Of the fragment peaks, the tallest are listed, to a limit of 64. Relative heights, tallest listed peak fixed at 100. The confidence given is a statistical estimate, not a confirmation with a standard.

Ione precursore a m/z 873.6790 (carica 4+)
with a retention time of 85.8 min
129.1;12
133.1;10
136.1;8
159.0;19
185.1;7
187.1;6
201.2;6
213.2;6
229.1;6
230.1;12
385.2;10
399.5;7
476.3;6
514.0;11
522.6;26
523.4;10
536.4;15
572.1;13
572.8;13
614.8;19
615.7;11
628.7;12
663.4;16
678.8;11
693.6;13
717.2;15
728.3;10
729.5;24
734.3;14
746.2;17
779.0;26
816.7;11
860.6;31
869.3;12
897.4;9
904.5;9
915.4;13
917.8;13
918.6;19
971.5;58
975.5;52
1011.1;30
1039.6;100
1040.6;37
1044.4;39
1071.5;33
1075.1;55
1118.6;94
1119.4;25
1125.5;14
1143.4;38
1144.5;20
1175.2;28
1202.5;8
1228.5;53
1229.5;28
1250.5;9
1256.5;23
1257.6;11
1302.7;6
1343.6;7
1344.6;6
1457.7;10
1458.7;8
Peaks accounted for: no ion series assigned
Peptide call: no confident match
Measured neutral mass: 3490.687 Da

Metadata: The protease used was trypsin. The instrument was Orbitrap Fusion, and the fragmentation method was HCD. Fragment m/z values are accurate only to about 0.5.